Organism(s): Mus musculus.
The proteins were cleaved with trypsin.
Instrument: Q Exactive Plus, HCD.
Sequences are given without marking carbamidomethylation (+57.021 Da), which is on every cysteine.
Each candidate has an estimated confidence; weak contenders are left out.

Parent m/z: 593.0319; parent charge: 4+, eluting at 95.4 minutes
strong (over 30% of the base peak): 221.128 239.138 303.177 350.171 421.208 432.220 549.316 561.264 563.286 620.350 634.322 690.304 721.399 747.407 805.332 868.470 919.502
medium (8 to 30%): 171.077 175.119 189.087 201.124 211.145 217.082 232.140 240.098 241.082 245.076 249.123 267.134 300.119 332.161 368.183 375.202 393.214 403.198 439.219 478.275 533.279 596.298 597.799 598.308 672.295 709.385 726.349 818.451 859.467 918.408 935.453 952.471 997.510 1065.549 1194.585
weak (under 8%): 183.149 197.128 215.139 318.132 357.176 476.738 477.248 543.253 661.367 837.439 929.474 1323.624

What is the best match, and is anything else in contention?
KMQAHIQDLEEQLDEEEGAR
Reliability: near certain

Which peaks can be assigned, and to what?
175.119 = y1 | 303.177 = y3 | 357.176 = int IQD | 432.220 = y4 | 476.738 = b8^2+ | 533.279 = b9^2+ | 543.253 = y5-H2O | 561.264 = y5 | 596.298 = b5 | 597.799 = b10^2+ | 672.295 = y6-H2O | 690.304 = y6 | 709.385 = b6 | 726.349 = b12^2+ | 805.332 = y7 | 837.439 = b7 | 918.408 = y8 | 952.471 = b8 | 1065.549 = b9 | 1194.585 = b10 | 1323.624 = b11

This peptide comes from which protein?
Myosin-10 (Myh10, Q61879), residues 947 to 966.

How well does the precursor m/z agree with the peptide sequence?
The calculated value is m/z 593.0314, and the resulting error is +0.8 ppm.